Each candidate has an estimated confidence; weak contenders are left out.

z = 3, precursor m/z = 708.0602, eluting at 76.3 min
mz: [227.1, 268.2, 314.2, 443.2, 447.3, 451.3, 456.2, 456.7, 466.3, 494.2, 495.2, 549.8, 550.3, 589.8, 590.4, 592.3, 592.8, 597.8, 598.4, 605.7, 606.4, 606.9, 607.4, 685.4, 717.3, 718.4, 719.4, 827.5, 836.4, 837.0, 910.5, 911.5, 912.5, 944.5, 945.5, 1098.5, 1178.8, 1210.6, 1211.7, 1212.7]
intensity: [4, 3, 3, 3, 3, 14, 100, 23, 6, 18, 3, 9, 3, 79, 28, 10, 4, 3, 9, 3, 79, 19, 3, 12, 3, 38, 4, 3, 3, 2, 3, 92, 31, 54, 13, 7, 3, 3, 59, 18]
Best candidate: [+304.2071]-GENIPEPGIPESFK[+304.2071]
Confidence in the match: 0.99
Chemical formula: C84[13C]14H154N18[15N]4O29 | Monoisotopic mass: 2121.1603 Da | Error: -0.7 ppm | Matched intensity: 80% | Bond coverage: 7 of 13 | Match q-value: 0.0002 | Protein match: DNA-directed RNA polymerase subunit beta (rpoB, A0A291QE99) | Organism: Streptomyces formicae
Fragment assignments: 451.3 = y1; 456.2 = y5++; 549.8 = b8++; 589.8 = y8++; 598.4 = y2; 606.4 = b9++; 685.4 = y3; 718.4 = b4; 827.5 = b13-H2O++; 836.4 = b13++; 911.5 = y5; 912.5 = y5 isotope; 944.5 = b6; 945.5 = b6 isotope; 1098.5 = b8; 1178.8 = y8; 1211.7 = b9; 1212.7 = b9 isotope

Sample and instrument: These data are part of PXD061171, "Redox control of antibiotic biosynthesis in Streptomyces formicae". Sample origin: Streptomyces formicae. Proteins were subjected to digestion with trypsin. The instrument was Orbitrap Eclipse, and the fragmentation method was CID. Fragment tolerance: 0.5 m/z.